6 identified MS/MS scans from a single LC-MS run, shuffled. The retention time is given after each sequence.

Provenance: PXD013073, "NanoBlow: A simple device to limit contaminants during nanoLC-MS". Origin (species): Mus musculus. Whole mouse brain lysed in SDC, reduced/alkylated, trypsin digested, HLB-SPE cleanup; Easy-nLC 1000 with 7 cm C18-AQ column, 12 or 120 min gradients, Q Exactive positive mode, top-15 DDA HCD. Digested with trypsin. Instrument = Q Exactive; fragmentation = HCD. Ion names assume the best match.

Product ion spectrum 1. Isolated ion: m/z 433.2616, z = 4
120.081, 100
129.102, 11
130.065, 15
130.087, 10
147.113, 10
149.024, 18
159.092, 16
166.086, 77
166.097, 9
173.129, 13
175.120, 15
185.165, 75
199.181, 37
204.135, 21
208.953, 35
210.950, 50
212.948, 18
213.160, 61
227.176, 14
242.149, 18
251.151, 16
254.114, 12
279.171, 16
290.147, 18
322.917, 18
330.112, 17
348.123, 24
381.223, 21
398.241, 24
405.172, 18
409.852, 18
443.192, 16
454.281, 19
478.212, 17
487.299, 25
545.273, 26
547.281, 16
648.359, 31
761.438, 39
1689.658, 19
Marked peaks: 147.113: y1 +K; 204.135: y2 +G; 454.281: y4 +HL; 648.359: y6 +GH; 761.438: y7 +L; 381.223: y7^2; 487.299: y9^2 +IV; 227.176: b2 +LL; 398.241: b4 +GN; 545.273: b5 +M(+15.99); 129.102: y1-H2O; 130.087: y1-NH3; 199.181: a2
Plausible peptides: {"LLGNM(+15.99)IVIVLGHHLGK": 0.99}
Elution time: 88.1 minutes

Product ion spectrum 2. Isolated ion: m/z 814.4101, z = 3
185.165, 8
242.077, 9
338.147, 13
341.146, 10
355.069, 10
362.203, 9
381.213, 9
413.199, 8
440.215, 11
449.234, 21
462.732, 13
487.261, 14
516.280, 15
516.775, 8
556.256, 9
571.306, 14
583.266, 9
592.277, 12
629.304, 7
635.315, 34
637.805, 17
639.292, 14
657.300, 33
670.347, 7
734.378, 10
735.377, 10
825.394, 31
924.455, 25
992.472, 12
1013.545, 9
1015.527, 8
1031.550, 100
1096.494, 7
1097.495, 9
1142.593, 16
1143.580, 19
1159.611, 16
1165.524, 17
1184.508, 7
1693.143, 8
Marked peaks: 362.203: y3 +SQK; 449.234: y4 +S; 635.315: y5 +W; 734.378: y6 +V; 1031.550: y9 +PSL; 516.280: y9^2; 1159.611: y10 +Q; 338.147: b3 +AEH; 556.256: b5 +FA; 657.300: b6 +T; 825.394: b8 +PA; 413.199: b8^2; 924.455: b9 +V; 462.732: b9^2; 1096.494: b11 +GD; 592.277: b12^2 +S; 1013.545: y9-H2O; 1142.593: y10-NH3; 571.306: y10-H2O^2; 639.292: b6-H2O; 1165.524: b12-H2O; 583.266: b12-H2O^2; 629.304: a6; 440.215: int. PAVGD; 1097.495: b11 isotope
Plausible peptides: {"AEHFATPAVGDSVQPSLVWSSQK": 0.99}
Elution time: 70.5 minutes

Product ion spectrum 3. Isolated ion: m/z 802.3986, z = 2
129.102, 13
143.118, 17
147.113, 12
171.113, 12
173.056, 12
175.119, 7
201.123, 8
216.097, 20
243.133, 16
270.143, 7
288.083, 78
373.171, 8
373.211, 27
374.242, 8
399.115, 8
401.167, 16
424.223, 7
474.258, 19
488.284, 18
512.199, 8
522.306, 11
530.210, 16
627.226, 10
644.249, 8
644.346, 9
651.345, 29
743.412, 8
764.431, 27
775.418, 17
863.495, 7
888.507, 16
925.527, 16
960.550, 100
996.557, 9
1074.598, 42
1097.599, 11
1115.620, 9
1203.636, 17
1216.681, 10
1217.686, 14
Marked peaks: 147.113: y1 +K; 374.242: y4 +GAV; 488.284: y5 +N; 651.345: y6 +Y; 764.431: y7 +L; 863.495: y8 +V; 960.550: y9 +P; 1074.598: y10 +N; 1203.636: y11 +E; 173.056: b2 +DG; 288.083: b3 +D; 401.167: b4 +L; 530.210: b5 +E; 644.249: b6 +N; 129.102: y1-H2O; 512.199: b5-H2O; 627.226: b6-NH3; 373.171: a4; 243.133: int. LE
Plausible peptides: {"DGDLENPVLYNGAVK": 0.99}
Probable second peptide in the scan: GISQTNLITTVTPEK, 2+, precursor 801.44. Ions: 171.113: b2; 373.211: y3; 474.258: y4; 775.418: y7; 888.507: y8; 1216.681: y11
Elution time: 60.5 minutes

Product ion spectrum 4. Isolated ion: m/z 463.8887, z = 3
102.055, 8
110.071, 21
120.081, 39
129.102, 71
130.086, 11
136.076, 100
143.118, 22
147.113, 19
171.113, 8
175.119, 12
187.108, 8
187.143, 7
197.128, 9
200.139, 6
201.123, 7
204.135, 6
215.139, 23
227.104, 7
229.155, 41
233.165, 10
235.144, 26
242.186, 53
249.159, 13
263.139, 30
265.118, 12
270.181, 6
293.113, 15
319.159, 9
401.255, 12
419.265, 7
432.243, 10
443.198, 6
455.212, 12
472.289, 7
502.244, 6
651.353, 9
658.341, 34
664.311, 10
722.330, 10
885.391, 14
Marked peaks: 147.113: y1 +K; 502.244: y4 +HMS; 722.330: y6 +GY; 885.391: y7 +Y; 443.198: y7^2; 263.139: b2 +VY; 129.102: y1-H2O; 130.086: y1-NH3; 235.144: a2; 102.055: imm E; 110.071: imm H; 136.076: imm Y
Plausible peptides: {"VYEIYGYHMSK": 0.99}
Elution time: 45.9 minutes

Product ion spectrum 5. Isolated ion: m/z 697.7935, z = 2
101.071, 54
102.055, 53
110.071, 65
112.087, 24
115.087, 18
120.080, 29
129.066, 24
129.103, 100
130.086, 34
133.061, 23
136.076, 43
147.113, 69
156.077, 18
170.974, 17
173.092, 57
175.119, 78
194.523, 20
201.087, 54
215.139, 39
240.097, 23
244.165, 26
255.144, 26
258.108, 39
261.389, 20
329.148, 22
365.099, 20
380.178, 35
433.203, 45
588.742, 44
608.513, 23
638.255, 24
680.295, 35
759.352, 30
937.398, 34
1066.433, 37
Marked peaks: 175.119: y1 +R; 433.203: y3 +EE; 937.398: y7; 1066.433: y8 +E; 201.087: b2 +AE; 329.148: b3 +Q; 588.742: y9-H2O^2; 173.092: a2; 101.071: imm Q; 102.055: imm E; 112.087: imm R-NH3
Plausible peptides: {"AEQEEM(+15.99)EVEER": 0.99}
Elution time: 26.0 minutes

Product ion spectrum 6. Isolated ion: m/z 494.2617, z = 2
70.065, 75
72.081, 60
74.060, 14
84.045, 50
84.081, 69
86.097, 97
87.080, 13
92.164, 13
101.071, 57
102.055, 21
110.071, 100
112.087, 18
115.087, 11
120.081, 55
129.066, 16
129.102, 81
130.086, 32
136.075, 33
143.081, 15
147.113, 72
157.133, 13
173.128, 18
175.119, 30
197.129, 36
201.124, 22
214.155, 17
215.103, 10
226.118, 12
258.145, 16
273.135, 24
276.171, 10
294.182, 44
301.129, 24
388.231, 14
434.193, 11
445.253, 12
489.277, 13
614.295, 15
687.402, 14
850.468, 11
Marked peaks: 147.113: y1 +K; 687.402: y6; 850.468: y7 +Y; 301.129: b2 +HY; 614.295: b5 +LAE; 129.102: y1-H2O; 130.086: y1-NH3; 258.145: y2-NH3; 273.135: a2; 72.081: imm V; 84.045: imm E-H2O; 84.081: imm K-NH3; 86.097: imm L/I; 101.071: imm Q; 102.055: imm E; 110.071: imm H; 136.075: imm Y
Plausible peptides: {"HYLAEVQK": 0.90}
Elution time: 21.6 minutes